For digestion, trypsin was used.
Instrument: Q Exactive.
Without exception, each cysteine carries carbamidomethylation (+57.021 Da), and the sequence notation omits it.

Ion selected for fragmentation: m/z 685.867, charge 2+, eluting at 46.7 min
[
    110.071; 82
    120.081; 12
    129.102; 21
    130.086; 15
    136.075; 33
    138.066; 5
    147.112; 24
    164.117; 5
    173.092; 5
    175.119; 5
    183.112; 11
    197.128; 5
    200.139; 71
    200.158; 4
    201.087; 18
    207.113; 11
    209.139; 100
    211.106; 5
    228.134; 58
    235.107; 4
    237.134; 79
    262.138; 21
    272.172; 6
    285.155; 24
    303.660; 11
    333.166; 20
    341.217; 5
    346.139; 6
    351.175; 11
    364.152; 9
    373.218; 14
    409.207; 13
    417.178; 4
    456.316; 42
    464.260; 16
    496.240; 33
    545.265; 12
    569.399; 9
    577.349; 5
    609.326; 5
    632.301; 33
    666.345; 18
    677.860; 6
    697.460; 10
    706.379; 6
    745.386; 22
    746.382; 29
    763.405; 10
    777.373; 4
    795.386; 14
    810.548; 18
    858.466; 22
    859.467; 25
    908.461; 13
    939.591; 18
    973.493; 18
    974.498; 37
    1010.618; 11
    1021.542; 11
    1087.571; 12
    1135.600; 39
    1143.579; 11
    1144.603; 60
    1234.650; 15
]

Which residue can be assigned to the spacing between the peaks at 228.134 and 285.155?
The difference is 57.021, which corresponds to glycine (G), residue mass 57.021.

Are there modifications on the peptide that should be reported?
Modifications to report: none.

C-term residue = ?
Arginine (R)

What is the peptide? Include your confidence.
NLGLDLLSGDTPR (99%)

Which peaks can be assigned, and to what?
a2	200.139
b2	228.134
y6	632.301
b5-NH3	496.240
b3	285.155
y7	745.386
y8	858.466
y9	973.493
y3	373.218
y5	545.265
y2	272.172
b2-NH3	211.106
b6-NH3	609.326
y1	175.119

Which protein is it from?
Fimbrial protein (WT26_29805, A0A1B4Q1I2, Burkholderia cepacia), residues 442 to 454; it is shared, with other genes numbering 17.

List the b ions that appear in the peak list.
b2 and b3.

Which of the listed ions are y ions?
y1, y2, y3, y5, y6, y7, y8 and y9.